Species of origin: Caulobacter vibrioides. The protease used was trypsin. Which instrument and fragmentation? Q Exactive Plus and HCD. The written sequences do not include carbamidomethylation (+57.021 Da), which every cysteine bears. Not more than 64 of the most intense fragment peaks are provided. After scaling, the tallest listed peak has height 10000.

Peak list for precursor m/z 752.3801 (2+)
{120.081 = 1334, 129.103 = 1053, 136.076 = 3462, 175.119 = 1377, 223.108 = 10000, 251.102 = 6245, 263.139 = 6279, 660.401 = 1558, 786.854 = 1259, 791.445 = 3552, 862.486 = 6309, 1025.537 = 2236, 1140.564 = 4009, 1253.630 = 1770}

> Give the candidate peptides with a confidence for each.
SYLDYAMSVIVSR (confidence 99%)

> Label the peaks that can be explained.
136.08 Imm-Y | 175.12 y1 | 223.11 a2 | 251.10 b2 | 660.40 y6 | 791.45 y7 | 862.49 y8 | 1025.54 y9 | 1140.56 y10

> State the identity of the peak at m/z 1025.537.
m/z 1025.537 is due to y9, that is, the last 9 residues (YAMSVIVSR), charge 1+.

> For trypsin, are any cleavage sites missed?
There are none.

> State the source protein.
DNA gyrase subunit A (gyrA, A0A0H3C8L4), residues 29 to 41.